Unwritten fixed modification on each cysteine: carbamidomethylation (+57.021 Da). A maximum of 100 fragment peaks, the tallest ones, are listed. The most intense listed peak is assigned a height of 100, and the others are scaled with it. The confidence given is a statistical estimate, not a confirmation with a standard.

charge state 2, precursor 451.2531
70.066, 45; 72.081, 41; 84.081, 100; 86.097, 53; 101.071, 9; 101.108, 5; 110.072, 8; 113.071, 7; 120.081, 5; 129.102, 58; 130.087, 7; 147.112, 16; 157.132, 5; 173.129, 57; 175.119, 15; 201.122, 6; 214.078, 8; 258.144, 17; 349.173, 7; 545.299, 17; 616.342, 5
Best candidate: TVGVPVSDK - confident, 99%
Precursor mass error: +0.0 ppm | Bond coverage: 4 of 8 | Order not fixed by the main ion series: T1-V2, V4-V6, S7-D8
Matched peaks:
- y1, 147.112
- y3, 349.173
- b2, 201.122
- b3, 258.144
- y1-H2O, 129.102
- y1-NH3, 130.087
- a2, 173.129
- Imm-P, 70.066
- Imm-V, 72.081
- Imm-K-NH3, 84.081
- Imm-K, 101.108

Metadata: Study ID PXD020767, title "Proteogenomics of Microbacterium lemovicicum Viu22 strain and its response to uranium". The sample was obtained from Microbacterium sp. LEw-1055. The sample: strain: Viu22. Enzyme used for proteolysis: trypsin. What were the spectra measured on? Q Exactive HF.